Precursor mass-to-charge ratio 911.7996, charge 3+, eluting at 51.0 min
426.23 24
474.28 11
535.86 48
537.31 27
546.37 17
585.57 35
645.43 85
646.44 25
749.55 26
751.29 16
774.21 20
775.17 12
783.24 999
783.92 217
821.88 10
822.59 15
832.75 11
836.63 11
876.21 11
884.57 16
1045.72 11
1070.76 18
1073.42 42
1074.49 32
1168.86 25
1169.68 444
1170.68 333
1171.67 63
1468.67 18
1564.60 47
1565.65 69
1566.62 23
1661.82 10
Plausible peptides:
* (+304.21)-GAIVPAQEVPPPTVPM(+15.99)DYSW(+31.99)AR (very low, 30%)
* other (moderate, 70%)
Precursor neutral mass: 2732.377 Da
Assignments: 783.24 is y13(2+) | 1169.68 is b9 | 1170.68 is b9 M+1 | 645.43 is b4 | 535.86 is b8(2+) | 1564.60 is y13 | 1073.42 is y8 | 585.57 is b9(2+) | 1074.49 is y8 M+1 | 537.31 is y8(2+) | 646.44 is b4 M+1 | 546.37 is b3

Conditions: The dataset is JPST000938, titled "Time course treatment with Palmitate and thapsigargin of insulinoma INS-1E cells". The sample was taken from Rattus rattus. Conditions of this sample: material: INS-1E insulinoma cells; strain: INS-1E. Digestion enzyme: trypsin. Spectra were acquired by CID fragmentation; the instrument was LTQ Orbitrap Velos. The fragment scans are low resolution (about ±0.5 m/z).